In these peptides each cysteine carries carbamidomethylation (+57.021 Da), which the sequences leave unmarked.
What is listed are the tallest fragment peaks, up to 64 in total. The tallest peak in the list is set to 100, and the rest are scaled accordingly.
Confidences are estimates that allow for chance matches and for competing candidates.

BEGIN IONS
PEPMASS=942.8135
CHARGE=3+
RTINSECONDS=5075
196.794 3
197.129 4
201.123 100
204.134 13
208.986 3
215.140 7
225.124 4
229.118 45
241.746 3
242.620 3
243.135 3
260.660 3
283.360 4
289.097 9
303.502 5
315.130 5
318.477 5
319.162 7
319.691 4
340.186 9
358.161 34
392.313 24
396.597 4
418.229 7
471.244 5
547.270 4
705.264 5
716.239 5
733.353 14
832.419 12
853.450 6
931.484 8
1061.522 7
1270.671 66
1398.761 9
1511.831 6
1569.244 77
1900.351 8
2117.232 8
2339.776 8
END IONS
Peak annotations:
204.134 y2 +GK
319.162 y3 +D
418.229 y4 +V
547.270 y5 +E
733.353 y6 +W
832.419 y7 +V
931.484 y8 +V
1270.671 y11 +PIE
1398.761 y12 +K
1511.831 y13 +L
229.118 b2 +DL
358.161 b3 +E
471.244 b4 +L
201.123 a2
215.140 int(LE-CO)
225.124 int(LE-H2O)
243.135 int(LE)
289.097 int(CQ)
315.130 int(QAD)
340.186 int(PIE)
Candidate sequences:
1. DLELECQIQADLKPIEVVWEVDGK (confident)
Chemical formula: C125H200N30O42S
Calculated mass: 2825.4157 Da
Matched intensity: 66%
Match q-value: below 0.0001
Order taken from the database: D1-L2, E5-D11, P14-E16, G23-K24

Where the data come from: Derived from Schistosoma mansoni. Conditions of this sample: material: esophageal fragment; time: adult, 45 days after mouse infection. Digestion: trypsin.